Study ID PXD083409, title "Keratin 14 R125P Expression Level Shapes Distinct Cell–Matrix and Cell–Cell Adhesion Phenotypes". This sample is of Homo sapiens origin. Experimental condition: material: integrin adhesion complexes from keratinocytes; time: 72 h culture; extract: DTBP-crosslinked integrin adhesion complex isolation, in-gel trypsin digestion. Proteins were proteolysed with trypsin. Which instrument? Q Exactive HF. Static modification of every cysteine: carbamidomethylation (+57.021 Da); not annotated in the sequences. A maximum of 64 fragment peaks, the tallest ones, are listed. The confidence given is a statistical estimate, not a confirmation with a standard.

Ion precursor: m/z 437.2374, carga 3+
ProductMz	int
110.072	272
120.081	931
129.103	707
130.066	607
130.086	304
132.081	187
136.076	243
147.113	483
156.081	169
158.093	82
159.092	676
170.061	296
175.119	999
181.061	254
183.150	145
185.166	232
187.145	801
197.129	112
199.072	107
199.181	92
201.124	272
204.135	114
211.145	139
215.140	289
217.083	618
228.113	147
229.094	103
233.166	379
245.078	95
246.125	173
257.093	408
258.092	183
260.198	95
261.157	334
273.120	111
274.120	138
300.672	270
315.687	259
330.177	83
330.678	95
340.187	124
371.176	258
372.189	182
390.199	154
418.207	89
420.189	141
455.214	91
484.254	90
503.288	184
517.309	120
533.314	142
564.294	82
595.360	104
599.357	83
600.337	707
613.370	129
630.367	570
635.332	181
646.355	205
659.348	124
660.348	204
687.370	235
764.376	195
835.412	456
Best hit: FITLAEACTKR (confidence 99%)
Formula: C57H96N16O17S | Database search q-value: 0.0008 | Taxon: Homo sapiens | Precursor neutral mass: 1308.690 Da
What each peak is: 120.081: imm(F) | 158.093: y1-NH3 | 175.119: y1 | 233.166: a2 | 261.157: b2 | 418.207: y7^2 | 564.294: y4 | 635.332: y5 | 764.376: y6 | 835.412: y7